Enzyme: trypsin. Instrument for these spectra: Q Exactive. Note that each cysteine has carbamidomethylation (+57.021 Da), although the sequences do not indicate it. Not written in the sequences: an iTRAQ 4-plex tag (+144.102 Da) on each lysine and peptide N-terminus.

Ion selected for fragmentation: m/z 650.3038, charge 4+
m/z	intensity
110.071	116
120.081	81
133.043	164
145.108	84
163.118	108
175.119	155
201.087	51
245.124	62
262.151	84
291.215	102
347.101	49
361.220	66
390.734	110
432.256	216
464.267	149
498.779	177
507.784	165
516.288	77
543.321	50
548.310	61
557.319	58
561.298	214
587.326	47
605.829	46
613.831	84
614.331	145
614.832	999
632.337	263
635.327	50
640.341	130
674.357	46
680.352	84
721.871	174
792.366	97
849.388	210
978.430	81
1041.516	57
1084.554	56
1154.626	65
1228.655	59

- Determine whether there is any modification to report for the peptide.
  No modification to report.

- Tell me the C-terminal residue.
  R (arginine).

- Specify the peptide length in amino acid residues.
  The peptide is 20 residues long.

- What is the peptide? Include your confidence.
  PKHEFSVDMTCEGCAEAVSR
Chance of being right: 0.99

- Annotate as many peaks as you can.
  y1 175.119
y2 262.151
y3 361.220
y4 432.256
y5 561.298
y6 632.337
y7 792.366
y8 849.388
y9 978.430
b4^2 390.734
b5^2 464.267
b6^2 507.784
b7^2 557.319
b8 1228.655
b8^2 614.832
b9^2 680.352
y2-NH3 245.124
y6-H2O 614.331
b6-H2O^2 498.779
b7-H2O^2 548.310
b8-H2O^2 605.829
b10-H2O^2 721.871
internal-AE 201.087
internal-CEG 347.101
imm H 110.071
imm F 120.081
imm C(cam) 133.043
intact tag 145.108

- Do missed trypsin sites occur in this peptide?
  1 skipped, after K2.

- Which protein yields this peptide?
  Copper transport protein ATOX1 (Atox1, O08997), residues 2 to 21.

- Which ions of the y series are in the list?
  y1, y2, y3, y4, y5, y6, y7, y8 and y9.